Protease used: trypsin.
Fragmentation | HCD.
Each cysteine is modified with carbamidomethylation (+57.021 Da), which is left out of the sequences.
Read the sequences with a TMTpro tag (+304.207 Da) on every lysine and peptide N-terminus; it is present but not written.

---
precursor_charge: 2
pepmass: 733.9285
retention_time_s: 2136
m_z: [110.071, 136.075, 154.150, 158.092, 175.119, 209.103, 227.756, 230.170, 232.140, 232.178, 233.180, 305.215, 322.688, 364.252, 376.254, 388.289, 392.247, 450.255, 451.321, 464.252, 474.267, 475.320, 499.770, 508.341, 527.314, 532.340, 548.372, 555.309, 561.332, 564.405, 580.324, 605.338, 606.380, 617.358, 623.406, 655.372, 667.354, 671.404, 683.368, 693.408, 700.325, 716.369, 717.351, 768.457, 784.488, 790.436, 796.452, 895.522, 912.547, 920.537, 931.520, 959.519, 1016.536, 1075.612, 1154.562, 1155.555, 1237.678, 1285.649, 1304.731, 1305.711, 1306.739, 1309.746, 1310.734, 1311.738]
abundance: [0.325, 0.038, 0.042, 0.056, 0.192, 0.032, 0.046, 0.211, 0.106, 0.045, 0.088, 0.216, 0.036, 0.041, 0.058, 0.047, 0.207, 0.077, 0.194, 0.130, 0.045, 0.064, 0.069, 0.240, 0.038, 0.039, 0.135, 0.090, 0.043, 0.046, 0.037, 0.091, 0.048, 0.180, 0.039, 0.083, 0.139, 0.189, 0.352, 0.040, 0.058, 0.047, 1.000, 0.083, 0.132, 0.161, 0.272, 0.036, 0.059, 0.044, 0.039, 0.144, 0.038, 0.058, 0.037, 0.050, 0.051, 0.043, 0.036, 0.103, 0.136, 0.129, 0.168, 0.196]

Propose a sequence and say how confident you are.
SYQLYGK
Confidence in the match: very strong, 99%

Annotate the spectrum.
b3+ (683.368); b4+ (796.452); y2+ (508.341); intact tag (305.215); b1+ (392.247); y1+ (451.321); y3+ (671.404); b5+ (959.519); y4+ (784.488); b2+ (555.309); a4+ (768.457); a3+ (655.372); y5+ (912.547); y6+ (1075.612); a1+ (364.252); a5+ (931.520); a2+ (527.314); imm. Y (136.075); b6+ (1016.536); y5-NH3+ (895.522)

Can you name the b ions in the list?
b1, b2, b3, b4, b5 and b6.

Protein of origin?
Centrosome-associated protein 350 (CEP350, Q5VT06), residues 1072 to 1078.